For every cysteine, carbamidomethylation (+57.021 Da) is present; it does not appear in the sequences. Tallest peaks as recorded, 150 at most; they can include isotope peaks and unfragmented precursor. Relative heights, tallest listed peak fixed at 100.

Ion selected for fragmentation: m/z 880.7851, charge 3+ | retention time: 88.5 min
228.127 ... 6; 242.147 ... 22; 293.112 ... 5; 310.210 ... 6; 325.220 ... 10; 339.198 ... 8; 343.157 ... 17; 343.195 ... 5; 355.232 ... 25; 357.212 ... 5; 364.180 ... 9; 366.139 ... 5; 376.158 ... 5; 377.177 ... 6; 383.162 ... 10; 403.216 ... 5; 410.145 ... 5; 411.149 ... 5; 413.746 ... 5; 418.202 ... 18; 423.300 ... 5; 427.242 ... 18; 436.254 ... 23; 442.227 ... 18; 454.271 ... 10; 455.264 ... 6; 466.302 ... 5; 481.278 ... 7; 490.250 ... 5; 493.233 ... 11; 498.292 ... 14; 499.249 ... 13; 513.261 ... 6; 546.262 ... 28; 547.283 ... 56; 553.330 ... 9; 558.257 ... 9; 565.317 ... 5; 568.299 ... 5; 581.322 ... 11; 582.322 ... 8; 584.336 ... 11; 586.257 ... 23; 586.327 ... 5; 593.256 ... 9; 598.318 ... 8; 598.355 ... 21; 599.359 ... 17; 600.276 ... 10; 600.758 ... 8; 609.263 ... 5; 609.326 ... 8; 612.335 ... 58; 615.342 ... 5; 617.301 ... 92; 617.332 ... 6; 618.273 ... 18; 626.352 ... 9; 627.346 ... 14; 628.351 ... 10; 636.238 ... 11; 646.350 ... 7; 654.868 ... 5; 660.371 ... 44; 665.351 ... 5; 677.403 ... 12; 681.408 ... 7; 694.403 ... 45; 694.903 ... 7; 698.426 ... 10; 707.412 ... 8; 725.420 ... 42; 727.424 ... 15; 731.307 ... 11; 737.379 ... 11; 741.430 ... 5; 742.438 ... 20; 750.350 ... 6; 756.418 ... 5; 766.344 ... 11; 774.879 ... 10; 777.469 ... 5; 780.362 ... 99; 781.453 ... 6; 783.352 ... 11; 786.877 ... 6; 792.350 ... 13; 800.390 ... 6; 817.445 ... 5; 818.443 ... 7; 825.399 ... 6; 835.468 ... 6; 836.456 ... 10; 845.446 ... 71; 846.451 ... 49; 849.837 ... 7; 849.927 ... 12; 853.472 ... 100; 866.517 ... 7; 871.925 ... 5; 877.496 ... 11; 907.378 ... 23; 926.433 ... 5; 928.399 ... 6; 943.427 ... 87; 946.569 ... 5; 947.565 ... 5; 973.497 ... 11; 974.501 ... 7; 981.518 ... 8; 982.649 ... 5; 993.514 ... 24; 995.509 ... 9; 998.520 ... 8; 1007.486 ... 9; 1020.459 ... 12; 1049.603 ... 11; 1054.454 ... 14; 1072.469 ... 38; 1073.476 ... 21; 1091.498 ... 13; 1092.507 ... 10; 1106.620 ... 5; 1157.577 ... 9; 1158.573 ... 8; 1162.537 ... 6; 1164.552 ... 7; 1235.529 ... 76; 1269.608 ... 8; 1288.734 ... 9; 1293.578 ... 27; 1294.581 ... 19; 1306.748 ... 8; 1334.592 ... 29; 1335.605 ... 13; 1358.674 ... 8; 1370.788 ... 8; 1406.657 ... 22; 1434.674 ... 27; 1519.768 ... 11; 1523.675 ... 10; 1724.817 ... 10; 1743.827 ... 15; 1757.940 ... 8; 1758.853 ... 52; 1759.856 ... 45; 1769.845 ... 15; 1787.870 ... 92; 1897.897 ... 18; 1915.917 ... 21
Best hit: VQDVGLLQPVGVTVYEYYAQENR
Estimated confidence: firm
Mods: none | Precursor error: +3.9 ppm | Bonds covered: 16 of 22 | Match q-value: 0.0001 | Measured neutral mass: 2639.333 Da | Order not shown by the fragments: V1-D3, P9-V10, V12-T13, E21-R23
Identified fragments: 853.47 [b8], 780.36 [y6], 1787.87 [y15], 617.30 [y5], 943.43 [y7], 1235.53 [y9], 612.34 [b6], 725.42 [b7], 1072.47 [y8], 1334.59 [y10], 546.26 [y4], 1915.92 [y16], 1073.48 [y8 M+1], 442.23 [b4], 618.27 [y9 2+], 418.20 [y3], 1897.90 [y16-H2O], 343.16 [b3], 1769.85 [y15-H2O], 1054.45 [y8-H2O], 1335.61 [y10 M+1], 499.25 [b5], 493.23 [internal-TVYE], 1049.60 [b10], 584.34 [a6], 600.28 [y5-NH3], 836.46 [b8-NH3], 1288.73 [b13-H2O], 553.33 [internal-PVGVTV], 707.41 [b7-H2O], 1306.75 [b13], 835.47 [b8-H2O], 609.26 [y9-H2O 2+], 1106.62 [b11], 293.11 [internal-YE], 357.21 [internal-VGVT]
Apparently also in the isolation window: LQIIMAALDENDTWK, charge 2, m/z 880.95; its peaks: 242.15 [b2], 355.23 [b3], 599.36 [b5], 741.43 [b7], 792.35 [y6], 907.38 [y7], 1020.46 [y8], 1091.50 [y9], 1162.54 [y10], 1293.58 [y11], 1406.66 [y12]

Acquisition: Enzymatic digestion was performed using trypsin. Instrument for these spectra: timsTOF Pro.